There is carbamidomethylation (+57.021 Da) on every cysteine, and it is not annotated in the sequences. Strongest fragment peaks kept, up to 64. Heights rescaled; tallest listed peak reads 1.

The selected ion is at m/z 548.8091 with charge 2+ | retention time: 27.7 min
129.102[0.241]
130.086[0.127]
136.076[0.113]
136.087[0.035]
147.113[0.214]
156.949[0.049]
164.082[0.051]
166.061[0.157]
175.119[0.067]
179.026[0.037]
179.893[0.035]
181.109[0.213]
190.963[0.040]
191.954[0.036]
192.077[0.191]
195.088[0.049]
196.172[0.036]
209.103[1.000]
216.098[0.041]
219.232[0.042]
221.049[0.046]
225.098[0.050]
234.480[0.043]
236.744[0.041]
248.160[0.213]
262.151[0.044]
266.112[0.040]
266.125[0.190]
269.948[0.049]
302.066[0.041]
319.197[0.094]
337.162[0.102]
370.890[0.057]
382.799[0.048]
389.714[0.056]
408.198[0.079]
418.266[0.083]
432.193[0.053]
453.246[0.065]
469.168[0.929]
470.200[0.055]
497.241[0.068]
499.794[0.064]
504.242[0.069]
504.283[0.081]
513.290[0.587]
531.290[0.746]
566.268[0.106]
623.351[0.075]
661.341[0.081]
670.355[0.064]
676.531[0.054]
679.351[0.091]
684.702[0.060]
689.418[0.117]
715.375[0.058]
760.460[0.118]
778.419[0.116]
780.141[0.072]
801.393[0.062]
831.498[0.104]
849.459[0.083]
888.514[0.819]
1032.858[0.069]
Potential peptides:
- AHGAAGTIVATK (almost certain, 99%)
Elemental formula: C47H81N15O15 | Calculated mass: 1095.6037 Da | Explained intensity: 56% | Backbone bonds with an ion: 10 of 11 | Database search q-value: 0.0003 | Precursor neutral mass: 1095.604 Da | Order not shown by the fragments: G6-T7
Peak labels: 129.102 (y1-H2O) | 130.086 (y1-NH3) | 147.113 (y1) | 181.109 (a2) | 195.088 (internal HG) | 209.103 (b2) | 248.160 (y2) | 266.125 (b3) | 319.197 (y3) | 337.162 (b4) | 389.714 (b9++) | 408.198 (b5) | 418.266 (y4) | 504.283 (y11-H2O++) | 513.290 (y11++) | 566.268 (b7) | 661.341 (b8-H2O) | 679.351 (b8) | 689.418 (y7) | 760.460 (y8) | 778.419 (b9) | 831.498 (y9) | 849.459 (b10) | 888.514 (y10)

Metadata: Biological source: Candida albicans. Biofilm EVs (20 µg protein) lysed in SDS with sonication, TCA precipitated, SP3 bead cleanup, DTT/IAA, Trypsin/Lys-C digestion; nanoLC (PepMap C18) coupled to Q Exactive, data-dependent MS/MS, Mascot search against Swiss-Prot Fungi. Sample details: strain: SC5314; material: biofilm-derived extracellular vesicles; medium: RPMI 1640 with HEPES; time: 48 h biofilm growth. Digested with trypsin. What were the spectra measured on? Q Exactive HF.